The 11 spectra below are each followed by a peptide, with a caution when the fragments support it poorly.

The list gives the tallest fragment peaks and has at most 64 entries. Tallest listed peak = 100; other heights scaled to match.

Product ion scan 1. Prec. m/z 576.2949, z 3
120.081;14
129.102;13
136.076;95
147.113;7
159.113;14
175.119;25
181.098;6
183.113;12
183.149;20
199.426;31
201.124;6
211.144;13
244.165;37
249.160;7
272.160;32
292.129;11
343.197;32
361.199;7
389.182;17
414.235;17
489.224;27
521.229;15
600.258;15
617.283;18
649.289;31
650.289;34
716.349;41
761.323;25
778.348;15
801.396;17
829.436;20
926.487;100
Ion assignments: y1 at 175.119 | y4 at 489.224 | y5 at 617.283 | y6 at 716.349 | y7 at 829.436 | y8 at 926.487 | b2 at 272.160 | b3 at 343.197 | b4 at 414.235 | b7 at 801.396 | y5-NH3 at 600.258 | a2 at 244.165 | internal-LP-CO at 183.149 | internal-LP at 211.144
Top candidate: [Carbamidomethyl]-TIAAC[Carbamidomethyl]NLPIVQGPC[Carbamidomethyl]R
Reliability: 0.70

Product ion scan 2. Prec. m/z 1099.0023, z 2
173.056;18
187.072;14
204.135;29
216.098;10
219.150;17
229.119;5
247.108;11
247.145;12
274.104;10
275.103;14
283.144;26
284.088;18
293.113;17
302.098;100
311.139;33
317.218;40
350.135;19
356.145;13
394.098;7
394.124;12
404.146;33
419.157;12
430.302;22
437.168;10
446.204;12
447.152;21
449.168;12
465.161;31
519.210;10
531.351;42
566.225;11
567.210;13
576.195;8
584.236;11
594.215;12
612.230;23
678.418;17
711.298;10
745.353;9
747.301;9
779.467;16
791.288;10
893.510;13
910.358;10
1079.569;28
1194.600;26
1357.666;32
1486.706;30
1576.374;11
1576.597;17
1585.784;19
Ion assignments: no assignments
Top candidate: unidentified

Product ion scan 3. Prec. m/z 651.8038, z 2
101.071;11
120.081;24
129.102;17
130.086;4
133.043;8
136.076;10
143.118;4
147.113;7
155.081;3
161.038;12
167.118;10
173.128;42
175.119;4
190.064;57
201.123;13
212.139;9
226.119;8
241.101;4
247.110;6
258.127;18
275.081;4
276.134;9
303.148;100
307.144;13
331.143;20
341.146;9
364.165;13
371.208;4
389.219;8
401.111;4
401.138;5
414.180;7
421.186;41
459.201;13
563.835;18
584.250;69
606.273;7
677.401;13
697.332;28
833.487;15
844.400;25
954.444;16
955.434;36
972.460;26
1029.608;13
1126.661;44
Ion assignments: y1 at 147.113 | y2 at 307.144 | y3 at 364.165 | y4 at 421.186 | y5 at 584.250 | y6 at 697.332 | y7 at 844.400 | y8 at 972.460 | b2 at 331.143 | b3 at 459.201 | b4 at 606.273 | y1-H2O at 129.102 | y1-NH3 at 130.086 | y8-NH3 at 955.434 | a1 at 190.064 | a2 at 303.148 | internal-GGC[Carbamidomethyl] at 275.081 | internal-QF at 276.134 | internal-IQF at 389.219 | imm(Q) at 101.071 | imm(F) at 120.081 | imm(C(cam)) at 133.043 | imm(Y) at 136.076
Top candidate: [Carbamidomethyl]-C[Carbamidomethyl]IQFIYGGC[Carbamidomethyl]K
Reliability: 0.60

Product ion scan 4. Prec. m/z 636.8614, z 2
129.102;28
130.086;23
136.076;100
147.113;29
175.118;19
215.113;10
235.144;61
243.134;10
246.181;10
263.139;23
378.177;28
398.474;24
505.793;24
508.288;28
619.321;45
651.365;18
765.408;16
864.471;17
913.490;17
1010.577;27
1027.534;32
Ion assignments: y1 at 147.113 | y2 at 246.181 | y8 at 1010.577 | y8++ at 505.793 | b2 at 263.139 | b7 at 913.490 | b8 at 1027.534 | y1-H2O at 129.102 | y1-NH3 at 130.086 | a2 at 235.144 | imm(Y) at 136.076
Top candidate: YVMIH[Carbamidomethyl]LVNVK
Reliability: 0.25
Close rivals: YVM[Carbamidomethyl]IHLVNVK, probability 0.10
Localization is not certain.

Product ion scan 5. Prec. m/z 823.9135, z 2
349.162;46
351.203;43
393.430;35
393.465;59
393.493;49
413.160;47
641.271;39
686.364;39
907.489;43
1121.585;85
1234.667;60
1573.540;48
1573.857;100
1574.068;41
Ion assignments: y3 at 351.203 | y8 at 907.489 | y10 at 1121.585 | y11 at 1234.667 | y12++ at 686.364 | b3 at 413.160 | b5 at 641.271 | b3-CH4SO at 349.162
Top candidate: M[Oxidation]QHIDVLENSLGFK
Reliability: 0.90

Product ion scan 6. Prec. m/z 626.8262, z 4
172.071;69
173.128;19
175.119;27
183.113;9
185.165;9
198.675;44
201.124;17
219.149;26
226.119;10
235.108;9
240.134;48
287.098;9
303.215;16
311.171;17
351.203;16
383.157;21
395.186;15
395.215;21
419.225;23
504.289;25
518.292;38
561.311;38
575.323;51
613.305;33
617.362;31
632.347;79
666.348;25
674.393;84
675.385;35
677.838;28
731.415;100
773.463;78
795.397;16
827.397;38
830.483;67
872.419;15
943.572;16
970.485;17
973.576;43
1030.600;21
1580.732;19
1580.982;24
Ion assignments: y1 at 175.119 | y4 at 561.311 | y5 at 632.347 | y6 at 731.415 | y7 at 830.483 | y8 at 943.572 | y9 at 1030.600 | b2 at 172.071 | b4-NH3 at 383.157 | b8-H2O++ at 419.225 | internal-NGD at 287.098
Top candidate: GNLDVDKLNGDWFSIVVASNK[Carbamidomethyl]R
Reliability: 0.10
Close rivals: GNLDVDKLNGD[Carbamidomethyl]WFSIVVASNKR, probability 0.10; GNLDVD[Carbamidomethyl]KLNGDWFSIVVASNKR, probability 0.05; GNLDVDK[Carbamidomethyl]LNGDWFSIVVASNKR, probability 0.05
Localization is not certain.

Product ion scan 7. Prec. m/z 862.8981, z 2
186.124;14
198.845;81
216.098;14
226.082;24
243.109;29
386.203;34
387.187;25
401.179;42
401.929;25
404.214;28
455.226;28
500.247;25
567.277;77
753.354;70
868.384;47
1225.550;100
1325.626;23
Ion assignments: y3 at 404.214 | y4 at 567.277 | y5 at 753.354 | y6 at 868.384 | y10 at 1225.550 | b4 at 401.179 | b5 at 500.247 | y3-H2O at 386.203 | y3-NH3 at 387.187 | internal-SQ at 216.098 | internal-QN at 243.109
Top candidate: ASQNVGSNVDWYQQ[Deamidated]K
Reliability: 0.75
Close rivals: ASQNVGSNVDWYQ[Deamidated]QK, probability 0.15
Localization is not certain.

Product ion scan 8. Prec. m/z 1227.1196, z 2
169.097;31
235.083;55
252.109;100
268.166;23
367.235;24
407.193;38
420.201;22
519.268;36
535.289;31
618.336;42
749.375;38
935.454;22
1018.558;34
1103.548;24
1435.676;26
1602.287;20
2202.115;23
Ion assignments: y4 at 407.193 | y5 at 535.289 | y10 at 1018.558 | y21 at 2202.115 | b2 at 252.109 | b4 at 420.201 | b5 at 519.268 | b6 at 618.336 | b7 at 749.375 | b8 at 935.454 | b13 at 1435.676 | b2-NH3 at 235.083 | b10-H2O at 1103.548 | internal-PA at 169.097 | internal-PAV at 268.166 | internal-PAVV at 367.235
Top candidate: NHPAVVMWSVANEPVSSLKPAGY
Reliability: 0.90

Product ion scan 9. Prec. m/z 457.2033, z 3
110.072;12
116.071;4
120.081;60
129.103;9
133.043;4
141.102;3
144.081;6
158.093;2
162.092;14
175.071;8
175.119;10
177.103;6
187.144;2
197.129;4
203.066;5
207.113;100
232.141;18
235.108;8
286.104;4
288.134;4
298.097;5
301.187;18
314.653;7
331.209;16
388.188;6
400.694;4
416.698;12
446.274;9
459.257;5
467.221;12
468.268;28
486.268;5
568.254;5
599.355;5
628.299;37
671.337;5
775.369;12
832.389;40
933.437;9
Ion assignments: y1 at 175.119 | y2 at 232.141 | y3 at 331.209 | y4 at 468.268 | y5 at 628.299 | y5++ at 314.653 | y6 at 775.369 | y6++ at 388.188 | y7 at 832.389 | y7++ at 416.698 | y8 at 933.437 | y8++ at 467.221 | y10++ at 568.254 | b2 at 235.108 | y1-NH3 at 158.093 | a2 at 207.113 | internal-DS-CO at 175.071 | internal-DS at 203.066 | internal-C[Carbamidomethyl]H at 298.097 | imm(H) at 110.072 | imm(F) at 120.081 | imm(C(cam)) at 133.043
Top candidate: SFDSTGFC[Carbamidomethyl]HVGR
Reliability: 0.99

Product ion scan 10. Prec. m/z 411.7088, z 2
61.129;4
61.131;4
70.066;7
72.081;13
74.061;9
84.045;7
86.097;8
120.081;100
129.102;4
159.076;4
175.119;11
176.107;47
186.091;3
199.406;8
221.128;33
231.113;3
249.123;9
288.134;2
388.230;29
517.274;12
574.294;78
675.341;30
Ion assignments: y1 at 175.119 | y4 at 388.230 | y5 at 517.274 | y6 at 574.294 | y7 at 675.341 | b2 at 249.123 | b2-H2O at 231.113 | b3-H2O at 288.134 | a2 at 221.128 | internal-TG at 159.076 | imm(V) at 72.081 | imm(T) at 74.061 | imm(F) at 120.081
Top candidate: FTGQ[Deamidated]GGVR
Reliability: 0.99

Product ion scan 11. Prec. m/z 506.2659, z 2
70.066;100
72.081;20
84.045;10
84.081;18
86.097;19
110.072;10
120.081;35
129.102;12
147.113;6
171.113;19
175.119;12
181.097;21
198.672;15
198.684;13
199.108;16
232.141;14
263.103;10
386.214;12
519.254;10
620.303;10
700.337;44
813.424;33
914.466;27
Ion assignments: y1 at 175.119 | y3 at 386.214 | y6 at 700.337 | y7 at 813.424 | y8 at 914.466 | b2 at 199.108 | b2-H2O at 181.097 | a2 at 171.113 | imm(P) at 70.066 | imm(E-H2O) at 84.045 | imm(L/I) at 86.097
Top candidate: PTLGQEPNR
Reliability: 0.99

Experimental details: The sample analysed here came from Rattus norvegicus. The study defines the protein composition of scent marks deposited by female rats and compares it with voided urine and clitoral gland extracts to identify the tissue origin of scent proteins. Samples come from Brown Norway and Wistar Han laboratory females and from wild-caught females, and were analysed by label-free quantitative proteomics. Scent marks, urine or clitoral gland extracts diluted in 25 mM ammonium bicarbonate, in-solution trypsin digestion; nanoLC C18 (50 cm) 3-40% acetonitrile gradient, Q Exactive or Q Exactive HF, DDA top-10 HCD, label-free quantification. Cleavage enzyme: trypsin.